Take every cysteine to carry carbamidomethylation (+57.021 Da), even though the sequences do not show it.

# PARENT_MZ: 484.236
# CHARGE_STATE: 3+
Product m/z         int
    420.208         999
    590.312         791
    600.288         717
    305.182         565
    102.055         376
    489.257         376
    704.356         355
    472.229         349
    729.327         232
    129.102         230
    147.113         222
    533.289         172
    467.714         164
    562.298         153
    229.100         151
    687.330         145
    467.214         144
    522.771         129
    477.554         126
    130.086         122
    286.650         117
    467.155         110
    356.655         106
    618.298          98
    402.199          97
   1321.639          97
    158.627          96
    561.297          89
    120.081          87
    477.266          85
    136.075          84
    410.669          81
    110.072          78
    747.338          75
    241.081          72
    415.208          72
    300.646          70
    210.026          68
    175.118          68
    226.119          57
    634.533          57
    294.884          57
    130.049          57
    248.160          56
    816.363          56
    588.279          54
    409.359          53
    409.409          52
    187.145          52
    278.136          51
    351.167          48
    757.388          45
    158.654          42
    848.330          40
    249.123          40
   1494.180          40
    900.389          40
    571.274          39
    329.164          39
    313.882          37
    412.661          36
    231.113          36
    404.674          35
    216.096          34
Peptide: EFRGQENGLDGTK, 0.99
Formula: C60H95N19O23
Monoisotopic mass: 1449.6848 Da
Explained intensity: 68%
Bond coverage: 9 of 12
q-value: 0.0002
Species: Homo sapiens
Observed mass: 1449.686 Da
Residues the ladder does not order: F2-Q5
Peak annotations: 147.113 [y1 +K]; 248.160 [y2 +T]; 305.182 [y3 +G]; 420.208 [y4 +D]; 533.289 [y5 +L]; 590.312 [y6 +G]; 704.356 [y7 +N]; 1321.639 [y12]; 618.298 [b5]; 747.338 [b6 +E]; 129.102 [y1-H2O]; 130.086 [y1-NH3]; 402.199 [y4-H2O]; 687.330 [y7-NH3]; 415.208 [b3-H2O]; 472.229 [b4-H2O]; 600.288 [b5-H2O]; 300.646 [b5-H2O(2+)]; 729.327 [b6-H2O]; 900.389 [b8-H2O]; 102.055 [a1]; 249.123 [a2]; 489.257 [FRGQ internal]; 120.081 [immonium F]

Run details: The analysed material came from Homo sapiens. Conditions of this sample: strain: HCT116; material: cells; treatment: DSP crosslinking; extract: immunoprecipitation, on-bead tryptic digest. The protease used was trypsin. The mass spectrometer used for acquisition was Q Exactive Plus. Note that fragments of known charge are reported as if singly charged.